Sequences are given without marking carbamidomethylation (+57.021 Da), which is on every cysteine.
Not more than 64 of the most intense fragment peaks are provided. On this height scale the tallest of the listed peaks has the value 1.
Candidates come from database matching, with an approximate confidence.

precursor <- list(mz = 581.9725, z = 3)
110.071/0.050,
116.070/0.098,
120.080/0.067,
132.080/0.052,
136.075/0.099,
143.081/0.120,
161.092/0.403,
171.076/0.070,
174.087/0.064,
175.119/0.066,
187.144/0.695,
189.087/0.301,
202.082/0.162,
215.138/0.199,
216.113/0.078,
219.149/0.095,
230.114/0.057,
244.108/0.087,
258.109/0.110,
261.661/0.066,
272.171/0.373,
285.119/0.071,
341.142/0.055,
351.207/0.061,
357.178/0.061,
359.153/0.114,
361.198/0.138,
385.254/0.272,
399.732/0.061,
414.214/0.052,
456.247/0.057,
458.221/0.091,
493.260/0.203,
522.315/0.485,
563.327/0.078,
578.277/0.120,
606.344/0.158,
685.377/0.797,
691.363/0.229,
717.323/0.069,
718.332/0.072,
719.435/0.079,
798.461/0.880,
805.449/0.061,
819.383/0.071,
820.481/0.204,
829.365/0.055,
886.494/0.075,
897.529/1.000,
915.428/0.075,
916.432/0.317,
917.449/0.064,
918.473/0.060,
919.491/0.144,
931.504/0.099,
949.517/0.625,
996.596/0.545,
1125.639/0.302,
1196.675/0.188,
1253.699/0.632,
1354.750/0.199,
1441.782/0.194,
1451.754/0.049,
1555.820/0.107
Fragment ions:
- 110.071: imm(H)
- 136.075: imm(Y)
- 161.092: a2
- 171.076: b2-H2O
- 174.087: internal SN-CO
- 175.119: y1
- 189.087: b2
- 202.082: internal SN
- 230.114: internal TGA
- 258.109: internal GAE
- 261.661: y4^2
- 272.171: y2
- 285.119: b3-H2O
- 357.178: internal GAEV
- 359.153: internal TGAE
- 385.254: y3
- 399.732: y6^2
- 414.214: internal LYH
- 522.315: y4
- 563.327: y9^2
- 685.377: y5
- 798.461: y6
- 829.365: b9-H2O
- 897.529: y7
- 996.596: y8
- 1125.639: y9
- 1196.675: y10
- 1253.699: y11
- 1354.750: y12
- 1441.782: y13
- 1555.820: y14
What it could be: {"TSNSTGAEVVLYHLPR": "confident"}
Elemental formula: C76H122N22O25
Monoisotopic mass: 1742.8951 Da
Precursor error: +0.3 ppm
Share of listed intensity explained: 63%
Backbone bonds with an ion: 14 of 15
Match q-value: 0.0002
Measured neutral mass: 1742.896 Da

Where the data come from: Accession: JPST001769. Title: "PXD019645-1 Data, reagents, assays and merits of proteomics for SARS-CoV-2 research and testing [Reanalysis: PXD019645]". Digested with trypsin. Instrument of acquisition: Orbitrap Fusion Lumos.